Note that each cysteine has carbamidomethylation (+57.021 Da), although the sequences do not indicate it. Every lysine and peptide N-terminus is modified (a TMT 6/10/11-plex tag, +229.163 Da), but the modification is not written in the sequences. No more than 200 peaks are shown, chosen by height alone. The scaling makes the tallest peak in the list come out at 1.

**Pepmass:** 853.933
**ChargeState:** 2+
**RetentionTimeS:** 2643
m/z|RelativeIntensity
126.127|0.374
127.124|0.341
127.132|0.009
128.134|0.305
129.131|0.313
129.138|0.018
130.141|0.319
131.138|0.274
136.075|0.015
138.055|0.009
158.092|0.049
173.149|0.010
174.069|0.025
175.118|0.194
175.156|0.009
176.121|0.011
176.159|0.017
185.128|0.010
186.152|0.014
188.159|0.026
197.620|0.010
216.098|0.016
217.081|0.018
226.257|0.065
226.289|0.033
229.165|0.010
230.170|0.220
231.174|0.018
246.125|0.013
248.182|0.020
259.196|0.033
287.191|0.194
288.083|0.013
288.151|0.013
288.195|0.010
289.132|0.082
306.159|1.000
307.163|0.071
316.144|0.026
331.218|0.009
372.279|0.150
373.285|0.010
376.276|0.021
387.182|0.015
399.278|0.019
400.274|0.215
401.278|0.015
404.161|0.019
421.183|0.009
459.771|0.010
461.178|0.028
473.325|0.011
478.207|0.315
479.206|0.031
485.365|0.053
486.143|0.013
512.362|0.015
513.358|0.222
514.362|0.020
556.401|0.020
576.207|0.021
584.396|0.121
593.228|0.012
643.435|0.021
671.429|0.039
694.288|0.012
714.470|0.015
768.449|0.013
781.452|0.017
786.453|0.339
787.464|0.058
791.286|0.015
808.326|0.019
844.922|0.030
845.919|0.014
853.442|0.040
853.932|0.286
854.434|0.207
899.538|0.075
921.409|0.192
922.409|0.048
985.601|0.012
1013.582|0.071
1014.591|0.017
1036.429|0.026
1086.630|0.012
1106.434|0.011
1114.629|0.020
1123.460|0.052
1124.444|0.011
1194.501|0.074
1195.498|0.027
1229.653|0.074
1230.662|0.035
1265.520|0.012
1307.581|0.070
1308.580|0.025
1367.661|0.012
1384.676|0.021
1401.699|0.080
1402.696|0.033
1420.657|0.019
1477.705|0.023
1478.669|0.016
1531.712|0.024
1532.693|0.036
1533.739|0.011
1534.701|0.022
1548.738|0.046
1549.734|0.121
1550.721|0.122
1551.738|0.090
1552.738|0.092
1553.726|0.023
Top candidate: GLLASDLNTDGDMR (confidence 99%)
Monoisotopic mass: 1705.8508 Da | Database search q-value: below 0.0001 | Organism: Homo sapiens | Measured neutral mass: 1705.851 Da | Order taken from the database: none
Fragment matches: reporter (126.127) | reporter (127.124) | reporter (127.132) | reporter (128.134) | reporter (129.131) | reporter (129.138) | reporter (130.141) | reporter (131.138) | y1-NH3 (158.092) | y1 (175.118) | y1 isotope (176.121) | internal-LA (185.128) | internal-NT (216.098) | internal-TD (217.081) | tag ion (230.170) | tag ion isotope (231.174) | a1 (259.196) | b1 (287.191) | internal-DGD (288.083) | y2-H2O (288.151) | b1 isotope (288.195) | y2-NH3 (289.132) | y2 (306.159) | y2 isotope (307.163) | a2 (372.279) | a2 isotope (373.285) | b2 (400.274) | b2 isotope (401.278) | y3-NH3 (404.161) | y3 (421.183) | y4-NH3 (461.178) | y4 (478.207) | y4 isotope (479.206) | a3 (485.365) | b3 (513.358) | b3 isotope (514.362) | a4 (556.401) | y5-NH3 (576.207) | b4 (584.396) | y5 (593.228) | a5 (643.435) | b5 (671.429) | y6 (694.288) | b6-H2O (768.449) | b6 (786.453) | b6 isotope (787.464) | y7 (808.326) | precursor-H2O++ (844.922) | precursor++ (853.932) | precursor++ isotope (854.434) | b7 (899.538) | y8 (921.409) | y8 isotope (922.409) | b8 (1013.582) | b8 isotope (1014.591) | y9 (1036.429) | a9 (1086.630) | y10-NH3 (1106.434) | b9 (1114.629) | y10 (1123.460) | y11 (1194.501) | y11 isotope (1195.498) | b10 (1229.653) | b10 isotope (1230.662) | y12 (1307.581) | y12 isotope (1308.580) | b12-NH3 (1384.676) | b12 (1401.699) | b12 isotope (1402.696) | y13 (1420.657)

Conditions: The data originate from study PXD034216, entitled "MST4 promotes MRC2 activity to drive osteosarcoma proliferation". Sample: Homo sapiens. The sample: strain: SaOS-2; material: osteosarcoma cells; tmt mix: MST4 overexpression and empty vector control, three replicates each. Enzyme used for proteolysis: trypsin. MS/MS on Orbitrap Fusion, fragmentation by HCD.